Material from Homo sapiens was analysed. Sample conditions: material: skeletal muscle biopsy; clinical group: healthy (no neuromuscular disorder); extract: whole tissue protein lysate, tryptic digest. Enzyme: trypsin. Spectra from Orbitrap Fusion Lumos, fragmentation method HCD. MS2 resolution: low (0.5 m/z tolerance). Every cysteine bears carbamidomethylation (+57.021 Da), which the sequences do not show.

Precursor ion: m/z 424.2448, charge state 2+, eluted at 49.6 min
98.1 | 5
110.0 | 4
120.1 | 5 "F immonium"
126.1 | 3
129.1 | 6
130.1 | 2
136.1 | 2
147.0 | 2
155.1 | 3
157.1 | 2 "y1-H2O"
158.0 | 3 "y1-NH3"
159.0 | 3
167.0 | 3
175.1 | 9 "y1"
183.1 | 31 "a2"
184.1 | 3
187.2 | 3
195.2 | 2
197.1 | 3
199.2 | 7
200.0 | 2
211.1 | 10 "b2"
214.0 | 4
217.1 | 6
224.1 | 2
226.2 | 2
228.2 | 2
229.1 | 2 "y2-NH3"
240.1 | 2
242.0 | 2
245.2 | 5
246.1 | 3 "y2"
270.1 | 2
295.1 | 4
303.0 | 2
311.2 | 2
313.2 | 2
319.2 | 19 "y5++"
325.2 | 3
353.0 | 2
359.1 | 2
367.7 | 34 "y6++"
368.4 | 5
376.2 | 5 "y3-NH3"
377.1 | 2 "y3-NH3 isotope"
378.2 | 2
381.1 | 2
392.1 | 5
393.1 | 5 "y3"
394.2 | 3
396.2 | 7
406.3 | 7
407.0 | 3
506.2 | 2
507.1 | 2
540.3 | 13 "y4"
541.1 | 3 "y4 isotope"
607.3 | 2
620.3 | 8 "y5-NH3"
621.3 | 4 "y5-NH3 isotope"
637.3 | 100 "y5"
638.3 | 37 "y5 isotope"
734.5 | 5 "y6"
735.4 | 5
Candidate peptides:
  LPPFFAR (confidence 0.99)
Monoisotopic mass: 846.4752 Da
Precursor error: -0.2 ppm
Intensity explained: 68%
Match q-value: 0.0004
Residues whose order the peaks leave open: none